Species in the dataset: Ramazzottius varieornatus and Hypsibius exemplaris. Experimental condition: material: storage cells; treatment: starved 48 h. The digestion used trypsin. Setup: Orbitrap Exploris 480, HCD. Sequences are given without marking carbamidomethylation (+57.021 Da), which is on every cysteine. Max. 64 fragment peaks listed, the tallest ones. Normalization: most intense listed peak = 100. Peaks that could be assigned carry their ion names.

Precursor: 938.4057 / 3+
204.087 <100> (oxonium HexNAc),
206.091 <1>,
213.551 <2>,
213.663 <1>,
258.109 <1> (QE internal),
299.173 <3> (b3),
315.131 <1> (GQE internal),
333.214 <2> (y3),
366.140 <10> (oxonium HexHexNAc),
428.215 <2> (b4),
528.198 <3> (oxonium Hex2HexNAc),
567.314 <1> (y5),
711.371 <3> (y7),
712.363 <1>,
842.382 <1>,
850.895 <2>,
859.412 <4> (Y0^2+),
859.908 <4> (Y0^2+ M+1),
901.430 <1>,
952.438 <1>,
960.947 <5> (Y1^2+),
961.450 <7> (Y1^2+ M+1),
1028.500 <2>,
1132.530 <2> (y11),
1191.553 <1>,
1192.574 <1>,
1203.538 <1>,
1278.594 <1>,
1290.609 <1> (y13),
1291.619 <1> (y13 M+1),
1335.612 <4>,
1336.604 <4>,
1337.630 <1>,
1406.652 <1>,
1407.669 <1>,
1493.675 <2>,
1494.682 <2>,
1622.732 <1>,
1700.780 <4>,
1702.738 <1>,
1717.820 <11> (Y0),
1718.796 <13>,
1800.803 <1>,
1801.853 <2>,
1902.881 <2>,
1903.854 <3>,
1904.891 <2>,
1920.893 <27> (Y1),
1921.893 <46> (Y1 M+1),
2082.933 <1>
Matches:
  LGQESAGSYN(+1095.40)GSSFSVK (90%)
Modifications: an N-glycan of composition HexNAc3Hex3 on N10 | Molecular formula: C115H181N23O58 | Monoisotopic mass: 2812.1921 Da | Mass error: +1.1 ppm | Share of listed intensity explained: 79% | Backbone bonds with an ion: 6 of 16 | Protein: Secretory-abundant heat soluble protein 2 (SAHS2, J7MAN2) | Position in protein: 102-118 | Organism: Ramazzottius varieornatus | Neutral mass: 2812.195 Da | Residues the ladder does not order: L1-Q3, S5-A6, G7-N10, G11-S12, S13-F14, S15-K17